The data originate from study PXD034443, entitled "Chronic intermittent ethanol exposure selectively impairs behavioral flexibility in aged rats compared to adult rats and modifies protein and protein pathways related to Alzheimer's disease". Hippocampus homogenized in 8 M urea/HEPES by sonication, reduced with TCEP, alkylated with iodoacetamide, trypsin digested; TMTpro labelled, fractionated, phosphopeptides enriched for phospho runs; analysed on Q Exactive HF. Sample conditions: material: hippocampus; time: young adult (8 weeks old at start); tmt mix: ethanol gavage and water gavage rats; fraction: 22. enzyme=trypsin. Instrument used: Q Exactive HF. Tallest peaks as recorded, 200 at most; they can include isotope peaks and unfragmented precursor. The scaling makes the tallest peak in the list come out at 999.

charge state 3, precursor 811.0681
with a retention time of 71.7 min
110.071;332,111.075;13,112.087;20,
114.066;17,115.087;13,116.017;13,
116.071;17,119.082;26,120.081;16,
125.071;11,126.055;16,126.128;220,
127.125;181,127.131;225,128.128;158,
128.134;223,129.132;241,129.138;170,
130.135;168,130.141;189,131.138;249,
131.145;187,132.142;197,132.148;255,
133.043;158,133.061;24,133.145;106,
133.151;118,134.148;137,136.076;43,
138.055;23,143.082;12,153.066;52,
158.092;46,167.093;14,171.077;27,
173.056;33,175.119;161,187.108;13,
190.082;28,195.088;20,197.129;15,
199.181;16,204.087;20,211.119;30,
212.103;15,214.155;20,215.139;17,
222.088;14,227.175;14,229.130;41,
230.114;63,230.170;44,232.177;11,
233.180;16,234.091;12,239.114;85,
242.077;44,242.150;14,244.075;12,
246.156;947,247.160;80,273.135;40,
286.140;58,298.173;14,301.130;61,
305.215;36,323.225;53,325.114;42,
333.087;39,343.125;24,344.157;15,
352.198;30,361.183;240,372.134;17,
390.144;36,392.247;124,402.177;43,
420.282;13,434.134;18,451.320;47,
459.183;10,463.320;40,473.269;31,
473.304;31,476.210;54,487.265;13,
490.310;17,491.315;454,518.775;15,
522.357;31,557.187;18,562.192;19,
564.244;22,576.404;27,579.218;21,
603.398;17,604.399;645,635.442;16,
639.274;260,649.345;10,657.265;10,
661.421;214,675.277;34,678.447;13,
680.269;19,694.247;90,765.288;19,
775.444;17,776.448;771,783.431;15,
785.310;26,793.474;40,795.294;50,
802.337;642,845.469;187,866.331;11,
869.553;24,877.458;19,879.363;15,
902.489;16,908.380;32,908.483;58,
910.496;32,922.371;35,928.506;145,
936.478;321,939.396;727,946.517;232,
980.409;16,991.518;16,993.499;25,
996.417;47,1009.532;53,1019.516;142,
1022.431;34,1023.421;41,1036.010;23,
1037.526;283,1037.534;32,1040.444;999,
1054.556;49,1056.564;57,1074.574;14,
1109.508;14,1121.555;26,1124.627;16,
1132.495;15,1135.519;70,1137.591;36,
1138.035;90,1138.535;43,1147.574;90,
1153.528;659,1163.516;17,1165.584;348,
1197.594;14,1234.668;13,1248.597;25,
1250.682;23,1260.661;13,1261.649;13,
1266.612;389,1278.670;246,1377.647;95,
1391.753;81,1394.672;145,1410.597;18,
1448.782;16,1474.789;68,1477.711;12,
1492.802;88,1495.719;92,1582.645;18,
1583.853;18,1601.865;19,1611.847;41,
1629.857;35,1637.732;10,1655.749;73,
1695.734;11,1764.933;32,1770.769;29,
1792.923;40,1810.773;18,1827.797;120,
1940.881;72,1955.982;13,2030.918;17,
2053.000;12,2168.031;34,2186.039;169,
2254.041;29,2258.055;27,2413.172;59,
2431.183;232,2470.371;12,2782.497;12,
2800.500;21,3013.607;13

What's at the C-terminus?
Residue: arginine (R).

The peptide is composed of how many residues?
It contains 18 residues.

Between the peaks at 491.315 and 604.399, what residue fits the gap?
The residue mass of leucine or isoleucine (L/I) is 113.084, which matches the gap of 113.084.

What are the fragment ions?
110.071 is imm. H, 111.075 is imm. H M+1, 112.087 is imm. R-17, 126.128 is reporter ion, 127.125 is reporter ion, 127.131 is reporter ion, 128.128 is reporter ion, 128.134 is reporter ion, 129.132 is reporter ion, 129.138 is reporter ion, 130.135 is reporter ion, 130.141 is reporter ion, 131.138 is reporter ion, 131.145 is reporter ion, 132.142 is reporter ion, 132.148 is reporter ion, 133.043 is imm. C(cam), 133.145 is reporter ion, 133.151 is reporter ion, 134.148 is reporter ion, 136.076 is imm. Y, 158.092 is y1-17, 173.056 is int(GD), 175.119 is y1, 197.129 is int(LT-18), 199.181 is int(LL-28), 211.119 is int(TH-28), 212.103 is int(TQ-18), 214.155 is int(QL-28), 215.139 is int(LT), 227.175 is int(LL), 229.130 is y2-17, 230.114 is int(TQ), 239.114 is int(TH), 242.150 is int(QL), 246.156 is y2, 247.160 is y2 M+1, 273.135 is int(HY-28), 286.140 is int(IGD), 301.130 is int(HY), 305.215 is tag ion, 333.087 is int(GDC(cam)), 344.157 is y3-17, 352.198 is int(LTH), 361.183 is y3, 372.134 is int(C(cam)TQ-18), 390.144 is int(C(cam)TQ), 392.247 is b1, 402.177 is int(THY), 434.134 is int(GDC(cam)T), 459.183 is y4-17, 463.320 is a2, 473.304 is b2-18, 476.210 is y4, 491.315 is b2, 557.187 is int(YYDD), 576.404 is a3, 579.218 is int(HYYD), 604.399 is b3, 639.274 is y5, 661.421 is b4, 776.448 is b5, 785.310 is y6-17, 802.337 is y6, 908.483 is a6, 922.371 is y7-17, 936.478 is b6, 939.396 is y7, 1009.532 is a7, 1019.516 is b7-18, 1022.431 is y8-18, 1023.421 is y8-17, 1036.010 is b15(2+), 1037.526 is b7, 1040.444 is y8, 1135.519 is y9-18, 1137.591 is a8, 1147.574 is b8-18, 1153.528 is y9, 1165.584 is b8, 1248.597 is y10-18, 1250.682 is a9, 1260.661 is b9-18, 1261.649 is b9-17, 1266.612 is y10, 1278.670 is b9, 1377.647 is y11-17, 1391.753 is b10, 1394.672 is y11, 1474.789 is b11-18, 1477.711 is y12-18, 1492.802 is b11, 1495.719 is y12, 1601.865 is a12, 1611.847 is b12-18, 1629.857 is b12, 1637.732 is y13-18, 1655.749 is y13, 1764.933 is a13, 1770.769 is y14, 1792.923 is b13, 1810.773 is y15-17, 1827.797 is y15, 1940.881 is y16, 1955.982 is b14, 2053.000 is b15-18, 2168.031 is b16-18, 2186.039 is b16, 2431.183 is precursor

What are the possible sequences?
#1 (tmtpro)-SVIGDC(cam)TQLLTHYYDDAR	0.99

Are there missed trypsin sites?
No, none.